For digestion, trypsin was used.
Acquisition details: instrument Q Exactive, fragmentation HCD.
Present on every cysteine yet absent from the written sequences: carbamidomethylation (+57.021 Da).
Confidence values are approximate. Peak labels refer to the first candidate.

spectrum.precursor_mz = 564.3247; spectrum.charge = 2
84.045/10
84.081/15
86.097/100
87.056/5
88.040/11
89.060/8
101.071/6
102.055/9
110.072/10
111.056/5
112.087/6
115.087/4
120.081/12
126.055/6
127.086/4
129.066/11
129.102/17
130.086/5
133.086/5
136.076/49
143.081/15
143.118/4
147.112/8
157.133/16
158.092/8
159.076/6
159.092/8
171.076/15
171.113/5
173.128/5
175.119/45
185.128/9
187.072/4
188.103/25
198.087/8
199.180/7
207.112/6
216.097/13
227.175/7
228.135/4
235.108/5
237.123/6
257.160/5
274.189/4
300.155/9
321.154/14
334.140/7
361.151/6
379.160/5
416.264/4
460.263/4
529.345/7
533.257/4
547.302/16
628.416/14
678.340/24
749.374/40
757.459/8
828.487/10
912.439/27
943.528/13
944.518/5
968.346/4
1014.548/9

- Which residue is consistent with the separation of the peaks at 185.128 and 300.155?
  The gap equals 115.027 and corresponds to aspartate (D), which has a residue mass of 115.027.

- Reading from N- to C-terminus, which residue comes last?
  The residue is arginine (R).

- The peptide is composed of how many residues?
  10 residues in total.

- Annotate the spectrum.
    84.045 imm E-H2O
  86.097 imm L/I
  88.040 imm D
  101.071 imm Q
  102.055 imm E
  112.087 imm R-NH3
  157.133 a2
  158.092 y1-NH3
  175.119 y1
  185.128 b2
  300.155 b3
  416.264 y3
  529.345 y4
  628.416 y5
  757.459 y6
  828.487 y7
  943.528 y8
  1014.548 y9

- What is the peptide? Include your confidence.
  IADAEVLLQR 99%